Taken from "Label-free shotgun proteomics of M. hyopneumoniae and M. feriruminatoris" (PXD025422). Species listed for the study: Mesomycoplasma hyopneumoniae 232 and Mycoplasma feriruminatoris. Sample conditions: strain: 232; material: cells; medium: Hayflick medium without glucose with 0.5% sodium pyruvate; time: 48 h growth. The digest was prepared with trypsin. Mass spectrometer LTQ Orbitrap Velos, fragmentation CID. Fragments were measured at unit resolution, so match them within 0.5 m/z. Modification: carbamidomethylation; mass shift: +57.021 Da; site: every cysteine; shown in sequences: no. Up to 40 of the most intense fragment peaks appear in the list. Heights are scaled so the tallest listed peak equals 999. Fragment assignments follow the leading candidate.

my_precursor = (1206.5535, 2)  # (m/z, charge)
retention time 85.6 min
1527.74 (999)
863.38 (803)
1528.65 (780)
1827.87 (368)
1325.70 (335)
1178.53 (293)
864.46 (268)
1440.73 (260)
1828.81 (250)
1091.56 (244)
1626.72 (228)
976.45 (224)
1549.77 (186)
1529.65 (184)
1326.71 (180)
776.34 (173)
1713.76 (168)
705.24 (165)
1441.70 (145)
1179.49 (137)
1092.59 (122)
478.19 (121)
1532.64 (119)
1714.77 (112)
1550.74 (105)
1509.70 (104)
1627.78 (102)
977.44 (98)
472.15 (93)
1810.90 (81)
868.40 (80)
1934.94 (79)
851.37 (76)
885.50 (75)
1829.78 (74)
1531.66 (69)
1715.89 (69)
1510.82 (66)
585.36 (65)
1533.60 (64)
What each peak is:
472.15: b4
478.19: y4
585.36: b5
705.24: y6
776.34: y7
863.38: y8
864.46: y8 isotope
868.40: b8-NH3
885.50: b8
976.45: y9
977.44: y9 isotope
1091.56: y10
1178.53: y11
1179.49: y11 isotope
1325.70: y12
1326.71: y12 isotope
1440.73: y13
1441.70: y13 isotope
1509.70: y14-H2O
1510.82: y14-H2O isotope
1527.74: y14
1528.65: y14 isotope
1531.66: b14-H2O
1532.64: b14-NH3
1533.60: b14-NH3 isotope
1549.77: b14
1550.74: b14 isotope
1626.72: y15
1627.78: y15 isotope
1713.76: y16
1714.77: y16 isotope
1827.87: y17
1828.81: y17 isotope
1934.94: b18
Plausible peptides: {"IDENINSVSDFSDISANLSEDK": 0.99}
Modified residues: none; Share of listed intensity explained: 93%; Backbone bonds with an ion: 14 of 21; Taxon: Mesomycoplasma hyopneumoniae; Precursor neutral mass: 2411.092 Da; Residues whose order the peaks leave open: I1-N4, N17-L18, S19-K22